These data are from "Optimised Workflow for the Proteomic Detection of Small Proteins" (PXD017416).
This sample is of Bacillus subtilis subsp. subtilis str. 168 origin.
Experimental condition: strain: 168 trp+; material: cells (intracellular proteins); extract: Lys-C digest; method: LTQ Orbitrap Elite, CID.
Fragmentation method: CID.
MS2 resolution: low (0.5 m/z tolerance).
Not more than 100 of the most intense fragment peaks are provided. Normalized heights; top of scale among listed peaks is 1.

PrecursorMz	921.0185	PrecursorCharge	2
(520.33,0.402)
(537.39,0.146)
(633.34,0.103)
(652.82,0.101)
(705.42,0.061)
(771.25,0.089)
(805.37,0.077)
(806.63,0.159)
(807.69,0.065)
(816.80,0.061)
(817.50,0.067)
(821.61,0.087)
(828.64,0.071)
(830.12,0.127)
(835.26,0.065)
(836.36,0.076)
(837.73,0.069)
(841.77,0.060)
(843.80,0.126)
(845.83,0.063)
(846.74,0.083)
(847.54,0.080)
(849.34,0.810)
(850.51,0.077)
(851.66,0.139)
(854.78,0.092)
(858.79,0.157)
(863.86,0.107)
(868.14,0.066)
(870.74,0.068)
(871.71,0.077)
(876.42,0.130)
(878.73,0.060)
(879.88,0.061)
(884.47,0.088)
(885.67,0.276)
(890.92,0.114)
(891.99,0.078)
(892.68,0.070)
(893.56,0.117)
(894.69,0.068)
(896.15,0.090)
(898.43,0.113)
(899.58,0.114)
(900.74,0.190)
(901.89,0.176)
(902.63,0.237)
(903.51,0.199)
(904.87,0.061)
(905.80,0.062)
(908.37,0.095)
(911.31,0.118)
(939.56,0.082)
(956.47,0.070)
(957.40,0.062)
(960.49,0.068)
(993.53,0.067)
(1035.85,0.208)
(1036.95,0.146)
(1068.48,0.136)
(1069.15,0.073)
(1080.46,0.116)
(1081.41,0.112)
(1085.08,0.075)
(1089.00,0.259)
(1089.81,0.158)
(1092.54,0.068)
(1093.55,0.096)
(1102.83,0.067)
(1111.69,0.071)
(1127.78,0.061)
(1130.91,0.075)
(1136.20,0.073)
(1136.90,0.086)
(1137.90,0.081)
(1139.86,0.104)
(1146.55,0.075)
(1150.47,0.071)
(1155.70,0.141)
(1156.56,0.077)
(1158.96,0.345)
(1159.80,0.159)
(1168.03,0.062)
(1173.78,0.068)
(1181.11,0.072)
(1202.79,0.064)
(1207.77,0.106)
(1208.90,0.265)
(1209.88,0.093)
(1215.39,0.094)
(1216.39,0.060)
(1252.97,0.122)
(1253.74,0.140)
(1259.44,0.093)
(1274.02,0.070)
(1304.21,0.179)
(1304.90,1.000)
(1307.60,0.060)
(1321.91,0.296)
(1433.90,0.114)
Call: FFLEPATIAFAIPLYK
Reliability: confident, 99%
Modifications: none | Molecular formula: C94H137N17O21 | Intensity explained: 26% | Cleavages seen: 8 of 15 | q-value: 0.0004
Fragment annotation:
520.33 → y4
537.39 → b4
705.42 → b6
806.63 → b7
807.69 → b7 M+1
851.66 → y7
1035.85 → y9
1036.95 → y9 M+1
1136.90 → y10
1207.77 → y11
1208.90 → b11
1209.88 → b11 M+1
1304.90 → y12
1321.91 → b12
1433.90 → y13